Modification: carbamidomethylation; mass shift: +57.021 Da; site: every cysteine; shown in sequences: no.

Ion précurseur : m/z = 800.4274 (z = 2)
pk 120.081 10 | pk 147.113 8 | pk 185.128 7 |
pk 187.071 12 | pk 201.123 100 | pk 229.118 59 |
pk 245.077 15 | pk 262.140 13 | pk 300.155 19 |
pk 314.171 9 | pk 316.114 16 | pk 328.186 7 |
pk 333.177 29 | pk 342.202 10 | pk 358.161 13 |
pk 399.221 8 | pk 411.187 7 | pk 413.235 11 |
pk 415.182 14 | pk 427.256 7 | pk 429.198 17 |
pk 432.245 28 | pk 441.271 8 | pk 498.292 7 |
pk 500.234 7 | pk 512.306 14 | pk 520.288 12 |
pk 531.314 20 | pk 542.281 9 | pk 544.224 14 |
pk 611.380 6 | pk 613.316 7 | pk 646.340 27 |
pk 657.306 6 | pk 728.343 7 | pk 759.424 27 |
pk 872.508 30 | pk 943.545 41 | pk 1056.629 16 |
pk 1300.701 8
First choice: DLADELALIDVVADK (0.99)
Molecular formula: C70H118N16O26
Calculated monoisotopic mass: 1598.8403 Da
Explained intensity: 86%
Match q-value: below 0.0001
Stretches of unproven order: D1-L2
Interpreted peaks:
  147.11 y1
  185.13 LA internal
  187.07 AD internal
  201.12 a2
  229.12 b2
  245.08 DE internal
  262.14 y2
  300.16 b3
  314.17 ELA internal
  316.11 ADE internal
  328.19 IDV internal
  333.18 y3
  342.20 LID internal
  358.16 DEL internal
  415.18 b4
  427.26 ELAL internal
  429.20 LADE internal
  432.25 y4
  441.27 LIDV internal
  531.31 y5
  544.22 b5
  646.34 y6
  657.31 b6
  728.34 b7
  759.42 y7
  872.51 y8
  943.55 y9
  1056.63 y10
  1300.70 y12

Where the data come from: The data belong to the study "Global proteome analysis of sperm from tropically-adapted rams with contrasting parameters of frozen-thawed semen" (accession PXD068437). Sample species: Ovis aries. The sample: strain: hair sheep. The proteins had been digested by trypsin. Run on Q Exactive Plus.